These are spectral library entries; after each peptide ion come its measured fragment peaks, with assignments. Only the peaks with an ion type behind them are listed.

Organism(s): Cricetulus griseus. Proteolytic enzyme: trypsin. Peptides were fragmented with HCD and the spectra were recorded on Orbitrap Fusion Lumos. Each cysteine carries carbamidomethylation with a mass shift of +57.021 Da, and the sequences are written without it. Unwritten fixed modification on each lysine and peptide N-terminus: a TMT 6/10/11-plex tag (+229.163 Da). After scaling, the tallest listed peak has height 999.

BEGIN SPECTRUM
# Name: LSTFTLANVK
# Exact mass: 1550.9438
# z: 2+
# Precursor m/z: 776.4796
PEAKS
230.170; 999 = tag ion
315.259; 230 = a1
343.254; 261 = b1
376.276; 412 = y1
402.290; 52 = a2
430.286; 167 = b2
475.344; 144 = y2
503.340; 68 = a3
513.323; 61 = b3-H2O
531.334; 159 = b3
572.360; 28 = y3-NH3
589.387; 181 = y3
650.407; 82 = a4
660.389; 40 = b4-H2O
660.424; 214 = y4
678.402; 175 = b4
751.454; 61 = a5
761.437; 89 = b5-H2O
767.472; 68 = p-H2O++
773.507; 160 = y5
779.449; 272 = b5
864.535; 51 = a6
874.553; 127 = y6
892.533; 240 = b6
963.570; 221 = b7
1021.623; 74 = y7
1049.622; 31 = a8
1077.613; 241 = b8
1122.667; 64 = y8
1176.680; 90 = b9
1209.703; 181 = y9
END SPECTRUM
Match confidence: confident, 99%

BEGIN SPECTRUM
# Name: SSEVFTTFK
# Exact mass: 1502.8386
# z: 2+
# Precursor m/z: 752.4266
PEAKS
120.081; 78 = imm(F)
217.082; 25 = int. SE
230.170; 999 = tag ion
289.208; 86 = a1
316.151; 23 = int. SEV
317.203; 158 = b1
376.240; 59 = a2
376.277; 412 = y1
404.235; 103 = b2
505.283; 173 = a3
515.267; 26 = b3-H2O
523.345; 222 = y2
533.278; 592 = b3
604.351; 132 = a4
624.392; 219 = y3
632.345; 433 = b4
725.440; 254 = y4
743.421; 73 = p-H2O++
779.414; 299 = b5
852.467; 47 = a6
862.450; 74 = b6-H2O
872.508; 262 = y5
880.461; 186 = b6
953.513; 33 = a7
963.498; 123 = b7-H2O
971.576; 126 = y6
981.509; 113 = b7
1100.609; 40 = y7
1110.567; 50 = b8-H2O
1128.576; 48 = b8
1187.651; 84 = y8
END SPECTRUM
Match confidence: confident, 99%

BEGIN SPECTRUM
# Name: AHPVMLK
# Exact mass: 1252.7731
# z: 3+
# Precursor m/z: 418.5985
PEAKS
169.134; 348 = int. PV-CO
197.128; 88 = int. PV
219.637; 85 = b2++
230.170; 570 = tag ion
245.181; 280 = y2++
268.163; 45 = b3++
273.213; 200 = a1
301.207; 525 = b1
376.276; 456 = y1
410.271; 317 = a2
438.266; 999 = b2
489.360; 315 = y2
620.400; 394 = y3
719.469; 99 = y4
END SPECTRUM
Match confidence: confident, 99%

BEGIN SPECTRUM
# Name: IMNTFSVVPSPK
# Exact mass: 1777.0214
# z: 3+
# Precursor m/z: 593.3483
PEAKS
120.081; 227 = imm(F)
157.097; 104 = int. PS-CO
185.092; 91 = int. PS
230.170; 965 = tag ion
237.168; 145 = y2++
315.260; 57 = a1
329.211; 33 = y4++
343.255; 130 = b1
376.277; 221 = y1
473.329; 999 = y2
474.295; 152 = b2
542.351; 34 = y3-H2O
560.361; 183 = y3
588.338; 285 = b3
639.403; 37 = y4-H2O
657.414; 799 = y4
661.391; 78 = a4
671.376; 79 = b4-H2O
689.386; 440 = b4
756.482; 36 = y5
808.460; 67 = a5
818.444; 29 = b5-H2O
836.454; 179 = b5
895.492; 83 = a6
905.476; 673 = b6-H2O
923.486; 523 = b6
994.560; 67 = a7
1004.544; 115 = b7-H2O
1022.555; 124 = b7
END SPECTRUM
Match confidence: confident, 99%

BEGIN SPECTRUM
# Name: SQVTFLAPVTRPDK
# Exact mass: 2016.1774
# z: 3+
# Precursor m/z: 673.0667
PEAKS
120.081; 103 = imm(F)
230.171; 999 = tag ion
289.208; 45 = a1
317.203; 83 = b1
376.277; 334 = y1
445.261; 161 = b2
544.331; 109 = b3
556.837; 49 = y8++
588.357; 242 = y3
627.367; 55 = b4-H2O
645.380; 145 = b4
666.358; 48 = int. PVTRPD
715.423; 44 = b11++
737.438; 60 = y11++
792.446; 224 = b5
821.463; 91 = b13++
905.531; 131 = b6
976.568; 141 = b7
1024.601; 48 = y7-NH3
1041.626; 143 = y7
1112.664; 87 = y8
1225.750; 57 = y9
1372.817; 57 = y10
1473.865; 66 = y11
END SPECTRUM
Match confidence: confident, 99%